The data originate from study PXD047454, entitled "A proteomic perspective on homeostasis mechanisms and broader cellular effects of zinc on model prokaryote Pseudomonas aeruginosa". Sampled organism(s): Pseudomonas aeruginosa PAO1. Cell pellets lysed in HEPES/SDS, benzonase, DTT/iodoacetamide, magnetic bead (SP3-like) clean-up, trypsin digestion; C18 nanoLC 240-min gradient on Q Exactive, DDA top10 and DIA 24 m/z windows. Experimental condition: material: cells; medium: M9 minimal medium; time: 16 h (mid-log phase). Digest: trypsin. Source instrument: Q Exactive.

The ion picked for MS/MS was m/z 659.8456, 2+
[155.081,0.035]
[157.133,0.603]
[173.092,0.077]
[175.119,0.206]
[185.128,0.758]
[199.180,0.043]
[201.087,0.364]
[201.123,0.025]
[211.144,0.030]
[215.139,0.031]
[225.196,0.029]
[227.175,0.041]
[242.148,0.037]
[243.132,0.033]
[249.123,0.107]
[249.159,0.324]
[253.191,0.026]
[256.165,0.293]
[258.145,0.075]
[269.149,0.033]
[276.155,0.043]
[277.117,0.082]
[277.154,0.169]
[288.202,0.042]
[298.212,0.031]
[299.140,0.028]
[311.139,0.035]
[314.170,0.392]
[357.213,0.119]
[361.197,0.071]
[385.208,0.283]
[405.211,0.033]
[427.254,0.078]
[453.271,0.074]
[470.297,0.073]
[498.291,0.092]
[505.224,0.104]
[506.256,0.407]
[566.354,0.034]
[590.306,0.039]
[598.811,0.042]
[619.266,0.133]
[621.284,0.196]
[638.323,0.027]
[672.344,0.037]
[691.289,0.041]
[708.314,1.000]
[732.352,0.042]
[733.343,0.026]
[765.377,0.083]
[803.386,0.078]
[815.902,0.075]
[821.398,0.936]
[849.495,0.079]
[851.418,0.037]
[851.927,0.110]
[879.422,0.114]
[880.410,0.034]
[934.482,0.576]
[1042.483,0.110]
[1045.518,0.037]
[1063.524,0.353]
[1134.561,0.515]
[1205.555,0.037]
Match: ALAELLSDTTER
Match confidence: 0.99
Alternative assignments: nothing close
Precursor mass error: -0.7 ppm | Matched intensity: 76% | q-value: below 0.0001 | Taxon: Pseudomonas aeruginosa | Neutral mass: 1317.677 Da | Order not shown by the fragments: A1-L2, T10-E11
Fragment ions:
[155.081,0.035] "?"
[157.133,0.603] "a_2"
[173.092,0.077] "internal AE-CO"
[175.119,0.206] "y_1"
[185.128,0.758] "b_2"
[199.180,0.043] "internal LL-CO"
[201.087,0.364] "internal AE"
[201.123,0.025] "internal LS"
[211.144,0.030] "?"
[215.139,0.031] "internal EL-CO"
[225.196,0.029] "?"
[227.175,0.041] "internal LL"
[242.148,0.037] "?"
[243.132,0.033] "internal EL"
[249.123,0.107] "?"
[249.159,0.324] "?"
[253.191,0.026] "?"
[256.165,0.293] "b_3"
[258.145,0.075] "?"
[269.149,0.033] "?"
[276.155,0.043] "?"
[277.117,0.082] "?"
[277.154,0.169] "?"
[288.202,0.042] "?"
[298.212,0.031] "?"
[299.140,0.028] "?"
[311.139,0.035] "?"
[314.170,0.392] "internal LAE"
[357.213,0.119] "a_4"
[361.197,0.071] "?"
[385.208,0.283] "b_4"
[405.211,0.033] "y_3"
[427.254,0.078] "internal LAEL"
[453.271,0.074] "?"
[470.297,0.073] "a_5"
[498.291,0.092] "b_5"
[505.224,0.104] "?"
[506.256,0.407] "y_4"
[566.354,0.034] "?"
[590.306,0.039] "?"
[598.811,0.042] "?"
[619.266,0.133] "?"
[621.284,0.196] "y_5"
[638.323,0.027] "?"
[672.344,0.037] "?"
[691.289,0.041] "y_6-NH3"
[708.314,1.000] "y_6"
[732.352,0.042] "?"
[733.343,0.026] "?"
[765.377,0.083] "?"
[803.386,0.078] "y_7-H2O"
[815.902,0.075] "?"
[821.398,0.936] "y_7"
[849.495,0.079] "?"
[851.418,0.037] "?"
[851.927,0.110] "?"
[879.422,0.114] "?"
[880.410,0.034] "?"
[934.482,0.576] "y_8"
[1042.483,0.110] "?"
[1045.518,0.037] "y_9-H2O"
[1063.524,0.353] "y_9"
[1134.561,0.515] "y_10"
[1205.555,0.037] "?"